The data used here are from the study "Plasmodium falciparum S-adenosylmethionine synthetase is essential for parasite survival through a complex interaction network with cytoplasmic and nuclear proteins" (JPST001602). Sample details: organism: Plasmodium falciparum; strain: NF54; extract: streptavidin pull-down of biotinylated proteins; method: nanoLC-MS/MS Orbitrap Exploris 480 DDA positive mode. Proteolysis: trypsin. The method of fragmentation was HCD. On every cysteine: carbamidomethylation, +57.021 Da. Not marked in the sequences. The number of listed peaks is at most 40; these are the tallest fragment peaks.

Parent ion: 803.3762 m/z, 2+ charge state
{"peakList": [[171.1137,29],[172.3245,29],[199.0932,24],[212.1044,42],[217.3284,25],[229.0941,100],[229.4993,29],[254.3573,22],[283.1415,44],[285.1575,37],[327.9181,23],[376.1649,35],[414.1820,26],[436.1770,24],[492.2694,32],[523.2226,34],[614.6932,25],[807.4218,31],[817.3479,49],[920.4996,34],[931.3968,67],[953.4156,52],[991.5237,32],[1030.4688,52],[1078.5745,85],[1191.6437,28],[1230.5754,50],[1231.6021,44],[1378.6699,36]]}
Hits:
* NNFSLVNFFSCEK [secure]
Modifications: only the fixed ones; Calculated monoisotopic mass: 1604.7293 Da; Precursor neutral mass: 1604.738 Da
Peaks accounted for: 229.0941 b2; 376.1649 b3; 523.2226 y4; 817.3479 y6; 931.3968 y7; 1030.4688 y8; 1230.5754 y10